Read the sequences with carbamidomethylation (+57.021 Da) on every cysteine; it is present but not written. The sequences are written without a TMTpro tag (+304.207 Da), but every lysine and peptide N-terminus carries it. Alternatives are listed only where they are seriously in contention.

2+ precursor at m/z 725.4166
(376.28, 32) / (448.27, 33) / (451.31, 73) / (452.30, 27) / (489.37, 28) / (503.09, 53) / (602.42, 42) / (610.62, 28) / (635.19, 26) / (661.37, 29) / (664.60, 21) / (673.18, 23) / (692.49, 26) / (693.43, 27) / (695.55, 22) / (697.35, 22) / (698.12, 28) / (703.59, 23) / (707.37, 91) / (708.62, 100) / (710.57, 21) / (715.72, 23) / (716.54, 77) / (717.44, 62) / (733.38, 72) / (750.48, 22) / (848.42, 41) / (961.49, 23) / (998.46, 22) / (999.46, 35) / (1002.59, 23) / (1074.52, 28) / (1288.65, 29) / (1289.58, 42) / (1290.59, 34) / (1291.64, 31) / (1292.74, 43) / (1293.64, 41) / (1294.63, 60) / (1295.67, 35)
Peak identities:
mz,ion
448.27,y_4
733.38,y_7
848.42,y_8
961.49,y_9
1074.52,y_10
376.28,b_1
489.37,b_2
602.42,b_3
1002.59,b_7
716.54,prec-H2O^2
Best match: AIIDGVESVSR
Estimated probability: 99%
Modifications: only the fixed ones
Chemical formula: C56[13C]7H109N15[15N]2O21
Calculated mass: 1448.8159 Da
Error: +1.9 ppm
Intensity explained: 26%
Backbone bonds with an ion: 5 of 10
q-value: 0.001
Protein: Receptor-type tyrosine-protein phosphatase zeta (PTPRZ1, P23471)
Organism: Homo sapiens

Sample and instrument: Species sampled: Homo sapiens. Proteolysis: trypsin. Instrument: Orbitrap Eclipse, CID. Expect fragment mass errors of up to 0.5 m/z.